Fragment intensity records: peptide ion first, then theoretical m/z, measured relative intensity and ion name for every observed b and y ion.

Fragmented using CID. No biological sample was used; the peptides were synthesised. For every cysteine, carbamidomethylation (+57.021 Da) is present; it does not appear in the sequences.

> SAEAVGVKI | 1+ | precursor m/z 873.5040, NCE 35
mz:260.197 int:10 "y2"
mz:288.119 int:4 "b3"
mz:359.265 int:23 "y3"
mz:416.287 int:49 "y4"
mz:458.225 int:19 "b5"
mz:515.246 int:100 "b6"
mz:586.392 int:68 "y6"
mz:614.314 int:89 "b7"
mz:715.435 int:13 "y7"
mz:742.409 int:9 "b8"
mz:786.472 int:2 "y8"

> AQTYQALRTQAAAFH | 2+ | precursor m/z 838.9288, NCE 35
mz:301.151 int:2 "b3"
mz:303.145 int:16 "y2"
mz:374.182 int:12 "y3"
mz:445.219 int:9 "y4"
mz:464.214 int:2 "b4"
mz:516.257 int:9 "y5"
mz:517.275 int:4 "b9++"
mz:581.304 int:2 "b10++"
mz:592.273 int:1 "b5"
mz:607.325 int:5 "y11++"
mz:616.823 int:9 "b11++"
mz:644.315 int:3 "y6"
mz:652.341 int:11 "b12++"
mz:663.310 int:2 "b6"
mz:687.860 int:13 "b13++"
mz:688.857 int:11 "y12++"
mz:739.381 int:14 "y13++"
mz:745.363 int:12 "y7"
mz:761.394 int:10 "b14++"
mz:776.394 int:2 "b7"
mz:803.410 int:2 "y14++"
mz:901.464 int:18 "y8"
mz:932.495 int:21 "b8"
mz:1014.548 int:12 "y9"
mz:1033.542 int:9 "b9"
mz:1085.585 int:16 "y10"
mz:1161.601 int:19 "b10"
mz:1213.644 int:8 "y11"
mz:1232.638 int:22 "b11"
mz:1303.675 int:35 "b12"
mz:1374.712 int:66 "b13"
mz:1376.707 int:6 "y12"
mz:1477.755 int:5 "y13"
mz:1521.781 int:100 "b14"

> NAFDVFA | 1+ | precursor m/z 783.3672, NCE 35
mz:333.156 int:6 "b3"
mz:448.183 int:17 "b4"
mz:451.219 int:2 "y4"
mz:547.251 int:100 "b5"
mz:598.287 int:7 "y5"
mz:669.324 int:2 "y6"
mz:694.320 int:94 "b6"

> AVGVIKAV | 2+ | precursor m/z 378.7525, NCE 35
mz:118.086 int:1 "y1"
mz:171.113 int:28 "b2"
mz:189.123 int:3 "y2"
mz:228.134 int:3 "b3"
mz:293.700 int:2 "y6++"
mz:317.218 int:4 "y3"
mz:327.203 int:18 "b4"
mz:343.234 int:3 "y7++"
mz:430.302 int:32 "y4"
mz:440.287 int:3 "b5"
mz:529.371 int:3 "y5"
mz:568.382 int:3 "b6"
mz:586.392 int:100 "y6"
mz:639.419 int:5 "b7"

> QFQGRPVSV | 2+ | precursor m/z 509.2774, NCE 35
mz:205.118 int:94 "y2"
mz:276.134 int:25 "b2"
mz:304.187 int:3 "y3"
mz:371.714 int:26 "y7++"
mz:401.239 int:74 "y4"
mz:404.193 int:15 "b3"
mz:407.222 int:26 "b7++"
mz:445.248 int:12 "y8++"
mz:450.738 int:65 "b8++"
mz:461.214 int:3 "b4"
mz:557.341 int:7 "y5"
mz:614.362 int:100 "y6"
mz:617.315 int:16 "b5"
mz:714.368 int:1 "b6"
mz:742.421 int:54 "y7"
mz:813.437 int:16 "b7"
mz:889.489 int:1 "y8"
mz:900.469 int:4 "b8"

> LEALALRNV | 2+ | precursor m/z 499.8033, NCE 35
mz:232.129 int:17 "y2"
mz:243.134 int:63 "b2"
mz:251.161 int:2 "y4++"
mz:286.679 int:2 "y5++"
mz:314.171 int:52 "b3"
mz:343.221 int:3 "y6++"
mz:378.740 int:8 "y7++"
mz:384.242 int:21 "b7++"
mz:388.230 int:43 "y3"
mz:427.255 int:76 "b4"
mz:441.264 int:90 "b8++"
mz:443.261 int:24 "y8++"
mz:572.352 int:100 "y5"
mz:611.376 int:27 "b6"
mz:685.436 int:37 "y6"
mz:756.473 int:100 "y7"
mz:767.477 int:39 "b7"
mz:881.520 int:14 "b8"
mz:885.515 int:8 "y8"

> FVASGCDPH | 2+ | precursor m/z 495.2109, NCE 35
mz:156.077 int:1 "y1"
mz:247.144 int:39 "b2"
mz:253.130 int:33 "y2"
mz:318.181 int:11 "b3"
mz:336.624 int:2 "y6++"
mz:368.156 int:2 "y3"
mz:372.142 int:9 "y7++"
mz:405.213 int:6 "b4"
mz:462.235 int:2 "b5"
mz:528.187 int:3 "y4"
mz:585.209 int:15 "y5"
mz:622.265 int:2 "b6"
mz:672.241 int:23 "y6"
mz:737.292 int:45 "b7"
mz:743.278 int:100 "y7"
mz:842.346 int:1 "y8"

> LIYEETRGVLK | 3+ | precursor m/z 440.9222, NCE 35
mz:227.175 int:11 "b2"
mz:337.221 int:3 "y6++"
mz:401.743 int:2 "y7++"
mz:466.264 int:3 "y8++"
mz:531.285 int:3 "b9++"
mz:547.796 int:100 "y9++"
mz:587.827 int:2 "b10++"
mz:604.338 int:6 "y10++"

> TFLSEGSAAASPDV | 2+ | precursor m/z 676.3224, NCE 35
mz:233.113 int:5 "y2"
mz:249.123 int:7 "b2"
mz:330.166 int:42 "y3"
mz:362.207 int:7 "b3"
mz:417.198 int:79 "y4"
mz:449.239 int:7 "b4"
mz:488.235 int:22 "y5"
mz:559.272 int:100 "y6"
mz:578.282 int:13 "b5"
mz:630.309 int:24 "y7"
mz:635.304 int:8 "b6"
mz:717.341 int:2 "y8"
mz:722.336 int:6 "b7"
mz:774.363 int:12 "y9"
mz:793.373 int:24 "b8"
mz:864.410 int:20 "b9"
mz:903.405 int:10 "y10"
mz:935.447 int:97 "b10"
mz:990.437 int:16 "y11"
mz:1022.479 int:45 "b11"
mz:1103.521 int:3 "y12"
mz:1119.532 int:2 "b12"
mz:1234.559 int:2 "b13"

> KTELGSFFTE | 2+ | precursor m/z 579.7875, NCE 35
mz:230.150 int:7 "b2"
mz:249.108 int:60 "y2"
mz:359.193 int:12 "b3"
mz:396.177 int:31 "y3"
mz:455.737 int:5 "b8++"
mz:472.277 int:33 "b4"
mz:506.261 int:55 "b9++"
mz:529.298 int:12 "b5"
mz:543.245 int:26 "y4"
mz:616.330 int:26 "b6"
mz:630.277 int:5 "y5"
mz:687.298 int:26 "y6"
mz:763.398 int:40 "b7"
mz:800.383 int:14 "y7"
mz:910.467 int:100 "b8"
mz:929.425 int:62 "y8"
mz:1011.515 int:67 "b9"

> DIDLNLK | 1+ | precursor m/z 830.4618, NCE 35
mz:260.197 int:8 "y2"
mz:344.145 int:59 "b3"
mz:374.240 int:49 "y3"
mz:457.229 int:27 "b4"
mz:487.324 int:100 "y4"
mz:571.272 int:71 "b5"
mz:602.351 int:43 "y5"
mz:684.356 int:87 "b6"
mz:715.435 int:72 "y6"

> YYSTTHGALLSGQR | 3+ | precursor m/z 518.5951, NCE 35
mz:280.661 int:2 "y5++"
mz:327.134 int:12 "b2"
mz:360.199 int:11 "y3"
mz:414.166 int:1 "b3"
mz:441.193 int:2 "b8++"
mz:447.231 int:25 "y4"
mz:469.762 int:1 "y9++"
mz:497.735 int:5 "b9++"
mz:554.277 int:10 "b10++"
mz:560.315 int:8 "y5"
mz:570.810 int:5 "y11++"
mz:597.793 int:11 "b11++"
mz:614.326 int:100 "y12++"
mz:673.399 int:3 "y6"
mz:695.857 int:10 "y13++"
mz:801.458 int:1 "y8"
mz:881.379 int:2 "b8"
mz:994.463 int:4 "b9"

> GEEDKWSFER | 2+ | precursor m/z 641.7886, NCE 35
mz:187.071 int:2 "b2"
mz:304.162 int:3 "y2"
mz:316.114 int:2 "b3"
mz:373.161 int:2 "b6++"
mz:426.722 int:12 "y6++"
mz:431.141 int:9 "b4"
mz:451.230 int:10 "y3"
mz:484.235 int:20 "y7++"
mz:538.262 int:60 "y4"
mz:548.757 int:21 "y8++"
mz:559.236 int:6 "b5"
mz:613.278 int:3 "y9++"
mz:724.341 int:100 "y5"
mz:745.315 int:20 "b6"
mz:832.347 int:5 "b7"
mz:852.436 int:25 "y6"
mz:967.463 int:16 "y7"
mz:979.416 int:2 "b8"
mz:1096.506 int:8 "y8"
mz:1108.458 int:7 "b9"

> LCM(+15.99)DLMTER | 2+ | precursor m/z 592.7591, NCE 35
mz:175.119 int:4 "y1"
mz:274.122 int:23 "b2"
mz:304.162 int:6 "y2"
mz:382.684 int:2 "y6++"
mz:405.209 int:29 "y3"
mz:421.157 int:6 "b3"
mz:456.202 int:3 "y7++"
mz:536.184 int:100 "b4"
mz:649.268 int:28 "b5"
mz:764.361 int:29 "y6"
mz:780.309 int:10 "b6"
mz:881.357 int:4 "b7"
mz:911.396 int:88 "y7"
mz:1010.399 int:5 "b8"
mz:1071.427 int:3 "y8"